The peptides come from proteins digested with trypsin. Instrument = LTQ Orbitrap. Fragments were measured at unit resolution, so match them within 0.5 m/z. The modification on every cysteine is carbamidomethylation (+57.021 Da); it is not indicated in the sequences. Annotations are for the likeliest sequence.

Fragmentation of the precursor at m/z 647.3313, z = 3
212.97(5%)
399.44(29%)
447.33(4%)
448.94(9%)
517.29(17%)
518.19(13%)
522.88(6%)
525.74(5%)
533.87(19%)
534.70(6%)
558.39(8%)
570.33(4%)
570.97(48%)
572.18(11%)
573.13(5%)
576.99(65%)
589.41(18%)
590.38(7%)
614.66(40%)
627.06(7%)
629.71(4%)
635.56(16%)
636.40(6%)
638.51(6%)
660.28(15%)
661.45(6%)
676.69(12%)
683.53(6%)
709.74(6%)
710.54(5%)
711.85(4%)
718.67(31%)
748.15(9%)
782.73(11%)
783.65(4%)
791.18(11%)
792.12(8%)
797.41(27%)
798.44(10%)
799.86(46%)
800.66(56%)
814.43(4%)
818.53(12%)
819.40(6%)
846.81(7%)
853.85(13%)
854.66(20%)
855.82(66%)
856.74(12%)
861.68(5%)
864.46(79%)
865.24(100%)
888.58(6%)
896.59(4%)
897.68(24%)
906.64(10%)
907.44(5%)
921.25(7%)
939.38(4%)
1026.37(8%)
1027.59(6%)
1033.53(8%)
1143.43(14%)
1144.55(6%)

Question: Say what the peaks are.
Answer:
447.33	y5
589.41	y7
660.28	y8
797.41	y9
399.44	y9^2
896.59	y10
448.94	y10^2
1033.53	y11
517.29	y11^2
638.51	y13^2
718.67	y14^2
799.86	y15^2
533.87	y15^3
864.46	y16^2
576.99	y16^3
614.66	y17^3
212.97	b2
1143.43	b9
676.69	b11^2
711.85	b12^2
782.73	b14^2
818.53	b15^2
853.85	b16^2
897.68	b17^2
1026.37	b8-H2O
590.38	y7 13C
661.45	y8 13C
798.44	y9 13C
1144.55	b9 13C

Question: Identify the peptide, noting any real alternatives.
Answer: VIEYCNKHVHAAAAAASK (very high, 99%)

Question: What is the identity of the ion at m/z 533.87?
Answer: m/z 533.87, ion y15^3, the last 15 residues (YCNKHVHAAAAAASK), charge 3+.

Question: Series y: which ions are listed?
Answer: y5, y7, y8, y9, y10, y11, y13, y14, y15, y16 and y17.

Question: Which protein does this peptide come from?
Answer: SKP1-like protein 1 (SKP1, Q6PL11), residues 59 to 76.